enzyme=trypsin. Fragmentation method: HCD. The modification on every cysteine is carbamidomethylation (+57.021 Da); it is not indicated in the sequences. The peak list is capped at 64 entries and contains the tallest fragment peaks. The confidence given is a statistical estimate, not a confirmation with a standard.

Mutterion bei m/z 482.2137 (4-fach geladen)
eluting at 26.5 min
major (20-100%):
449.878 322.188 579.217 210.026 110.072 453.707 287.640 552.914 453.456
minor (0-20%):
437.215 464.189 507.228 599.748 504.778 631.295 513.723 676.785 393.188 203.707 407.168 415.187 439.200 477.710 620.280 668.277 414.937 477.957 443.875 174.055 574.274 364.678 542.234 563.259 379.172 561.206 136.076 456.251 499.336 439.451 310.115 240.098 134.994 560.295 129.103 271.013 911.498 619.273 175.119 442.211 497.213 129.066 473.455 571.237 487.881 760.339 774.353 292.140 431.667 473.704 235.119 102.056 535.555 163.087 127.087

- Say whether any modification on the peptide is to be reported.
  No modifications to list.

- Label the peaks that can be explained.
  y1: 175.119
y2: 322.188
y3: 437.215
y4: 574.274
y4^2: 287.640
y5: 631.295
y6^2: 364.678
y7^2: 393.188
y12^3: 449.878
y14^2: 760.339
y14^3: 507.228
y15^3: 552.914
y15^4: 414.937
y16^4: 439.200
y17^4: 453.456
b4: 407.168
b5: 464.189
b6: 579.217
b11^2: 571.237
b12^2: 599.748
b14^2: 676.785
b15^3: 497.213
b16^3: 535.555
b6-18: 561.206
b14-17^2: 668.277
a4: 379.172
precursor-18^4: 477.710
precursor-17^4: 477.957
PH internal: 235.119
GPH internal: 292.140
HGD internal: 310.115
imm(E): 102.056
imm(H): 110.072
imm(Y): 136.076
y15^4+i: 415.187
y16^4+i: 439.451
y17^4+i: 453.707

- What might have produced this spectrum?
  1) DGPHGDYRGGEGPGHDFR (near certain)